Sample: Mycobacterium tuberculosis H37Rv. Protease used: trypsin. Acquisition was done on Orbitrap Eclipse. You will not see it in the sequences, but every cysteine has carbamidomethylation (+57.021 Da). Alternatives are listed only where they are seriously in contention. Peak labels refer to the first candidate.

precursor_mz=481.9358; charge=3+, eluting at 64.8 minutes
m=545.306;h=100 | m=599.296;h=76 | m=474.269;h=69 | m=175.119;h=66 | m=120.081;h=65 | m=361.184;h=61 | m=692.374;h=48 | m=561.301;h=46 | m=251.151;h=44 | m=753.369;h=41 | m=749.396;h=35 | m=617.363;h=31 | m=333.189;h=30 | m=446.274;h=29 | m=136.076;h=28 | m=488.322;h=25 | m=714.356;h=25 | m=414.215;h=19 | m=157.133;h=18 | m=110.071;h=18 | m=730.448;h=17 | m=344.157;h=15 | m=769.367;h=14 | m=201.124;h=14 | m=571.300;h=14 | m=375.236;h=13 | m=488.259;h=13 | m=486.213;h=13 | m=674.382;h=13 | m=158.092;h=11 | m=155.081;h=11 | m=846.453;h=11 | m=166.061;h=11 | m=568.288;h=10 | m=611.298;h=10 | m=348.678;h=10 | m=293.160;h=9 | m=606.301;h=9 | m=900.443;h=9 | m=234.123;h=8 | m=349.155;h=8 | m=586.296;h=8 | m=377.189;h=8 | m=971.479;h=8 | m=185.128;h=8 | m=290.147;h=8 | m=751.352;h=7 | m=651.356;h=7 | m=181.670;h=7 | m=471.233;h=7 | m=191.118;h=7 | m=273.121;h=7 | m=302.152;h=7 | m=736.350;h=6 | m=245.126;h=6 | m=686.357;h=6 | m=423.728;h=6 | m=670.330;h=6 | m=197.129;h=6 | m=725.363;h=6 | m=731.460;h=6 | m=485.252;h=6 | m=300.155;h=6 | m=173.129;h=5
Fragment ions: y1 +R at 175.12; y3 +SI at 375.24; y4 +L at 488.32; y5 +E at 617.36; y6 +L at 730.45; b5 at 485.25; b6 +T at 586.30; b7 +Q at 714.36; y1-NH3 at 158.09; b2-NH3++ at 120.08; b5-H2O++ at 234.12; b6-H2O at 568.29; b7-H2O++ at 348.68; a7 at 686.36; internal GGTQ at 344.16
Assignment: VRDGGTQLELSIR (99%)
Mods: none
Elemental formula: C60H106N20O21
Calculated mass: 1442.7841 Da
Precursor error: +1.0 ppm
Cleavages seen: 7 of 12
Protein match: Phage-related replication protein (Rv0923c, I6XWK6)
Species: Mycobacterium tuberculosis
Precursor neutral mass: 1442.786 Da
Probable second peptide in the scan: IHYGQPGFAIADR [z=3] - b2 at 251.15; y2 at 290.15; y3 at 361.18; b3 at 414.22; b4 at 471.23; y4 at 474.27; y5 at 545.31; b5 at 599.30; y6 at 692.37; y7 at 749.40; b7 at 753.37; y8 at 846.45; b8 at 900.44; b9 at 971.48